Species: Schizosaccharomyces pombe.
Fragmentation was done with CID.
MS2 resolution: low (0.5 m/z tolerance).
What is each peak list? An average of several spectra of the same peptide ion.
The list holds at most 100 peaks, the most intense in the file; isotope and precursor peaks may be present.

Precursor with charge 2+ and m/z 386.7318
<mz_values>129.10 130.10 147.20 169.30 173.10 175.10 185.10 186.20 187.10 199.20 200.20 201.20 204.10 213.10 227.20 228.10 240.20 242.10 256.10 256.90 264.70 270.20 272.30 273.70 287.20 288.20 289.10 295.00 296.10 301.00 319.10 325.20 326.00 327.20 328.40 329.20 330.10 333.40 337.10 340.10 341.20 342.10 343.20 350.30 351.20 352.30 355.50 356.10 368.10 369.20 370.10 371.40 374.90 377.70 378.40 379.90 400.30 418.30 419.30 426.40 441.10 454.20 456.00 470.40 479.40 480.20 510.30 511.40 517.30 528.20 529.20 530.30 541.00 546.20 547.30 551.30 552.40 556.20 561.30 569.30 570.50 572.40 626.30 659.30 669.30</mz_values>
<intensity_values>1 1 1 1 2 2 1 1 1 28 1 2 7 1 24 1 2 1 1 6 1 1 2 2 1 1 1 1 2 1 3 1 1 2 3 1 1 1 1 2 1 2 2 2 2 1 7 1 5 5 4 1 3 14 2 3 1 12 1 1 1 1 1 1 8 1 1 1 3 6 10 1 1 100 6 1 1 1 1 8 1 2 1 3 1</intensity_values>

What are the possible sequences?
LIQVDGK, probability 98%

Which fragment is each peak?
199.20,a2
204.10,y2
227.20,b2
273.70,y5++
319.10,y3
377.70,prec-H2O++
418.30,y4
419.30,y4 isotope
528.20,y5-H2O
529.20,y5-NH3
530.30,y5-NH3 isotope
546.20,y5
547.30,y5 isotope
569.30,b5
659.30,y6